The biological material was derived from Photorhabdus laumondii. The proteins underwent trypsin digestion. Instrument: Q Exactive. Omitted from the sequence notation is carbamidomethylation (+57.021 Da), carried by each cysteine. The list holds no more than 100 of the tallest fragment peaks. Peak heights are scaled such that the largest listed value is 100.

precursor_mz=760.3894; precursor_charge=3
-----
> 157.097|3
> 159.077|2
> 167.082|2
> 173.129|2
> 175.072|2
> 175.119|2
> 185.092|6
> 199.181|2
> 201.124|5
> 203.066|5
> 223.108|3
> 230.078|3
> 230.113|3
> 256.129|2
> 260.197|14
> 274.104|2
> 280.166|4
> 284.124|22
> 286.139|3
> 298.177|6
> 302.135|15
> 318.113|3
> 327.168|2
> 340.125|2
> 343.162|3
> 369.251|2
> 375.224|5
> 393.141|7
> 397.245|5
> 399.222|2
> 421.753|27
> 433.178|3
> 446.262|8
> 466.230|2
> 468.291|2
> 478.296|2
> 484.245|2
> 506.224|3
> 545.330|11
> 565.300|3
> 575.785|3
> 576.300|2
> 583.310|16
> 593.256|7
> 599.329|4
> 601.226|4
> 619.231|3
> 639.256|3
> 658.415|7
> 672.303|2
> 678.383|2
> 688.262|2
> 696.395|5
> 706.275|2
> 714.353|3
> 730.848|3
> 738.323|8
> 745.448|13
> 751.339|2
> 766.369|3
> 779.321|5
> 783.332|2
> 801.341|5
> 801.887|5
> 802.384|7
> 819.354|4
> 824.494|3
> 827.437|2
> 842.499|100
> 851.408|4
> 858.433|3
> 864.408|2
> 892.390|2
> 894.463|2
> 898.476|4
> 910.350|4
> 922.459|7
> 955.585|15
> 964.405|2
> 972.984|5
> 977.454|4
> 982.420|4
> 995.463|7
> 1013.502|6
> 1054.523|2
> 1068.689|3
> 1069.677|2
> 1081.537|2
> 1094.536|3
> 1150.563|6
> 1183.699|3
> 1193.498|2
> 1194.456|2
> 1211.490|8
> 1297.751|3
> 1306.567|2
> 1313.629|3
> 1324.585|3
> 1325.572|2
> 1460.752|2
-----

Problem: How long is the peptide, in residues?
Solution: Peptide length = 21 residues.

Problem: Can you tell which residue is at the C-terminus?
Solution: Lysine, K.

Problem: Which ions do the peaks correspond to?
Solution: {"260.20": "y2 +LK", "375.22": "y3 +D", "446.26": "y4 +A", "545.33": "y5 +V", "658.42": "y6 +I", "745.45": "y7 +S", "842.50": "y8 +P", "421.75": "y8++", "955.59": "y9 +L", "478.30": "y9++", "1183.70": "y11 +DL", "203.07": "b2 +DS", "302.14": "b3 +V", "433.18": "b4 +M", "706.28": "b7 +GES", "819.35": "b8 +L", "982.42": "b9 +Y", "1211.49": "b11 +ND", "1324.59": "b12 +L", "824.49": "y8-H2O", "284.12": "b3-H2O", "601.23": "b6-H2O", "688.26": "b7-H2O", "801.34": "b8-H2O", "964.41": "b9-H2O", "1194.46": "b11-NH3", "1306.57": "b12-H2O", "175.07": "a2", "157.10": "int PS-CO", "167.08": "int PS-H2O", "173.13": "int SL-CO", "185.09": "int PS", "201.12": "int SL", "230.08": "int ND", "274.10": "int GES", "280.17": "int LPS-H2O", "286.14": "int VAD", "298.18": "int LPS", "318.11": "int MGE", "343.16": "int NDL", "393.14": "int YND", "397.25": "int PSIV", "399.22": "int IVAD", "506.22": "int LYND", "583.31": "int PSIVAD", "1325.57": "b12 isotope"}

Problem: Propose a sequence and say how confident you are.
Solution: {"DSVMGESLYNDLLPSIVADLK": "confident"}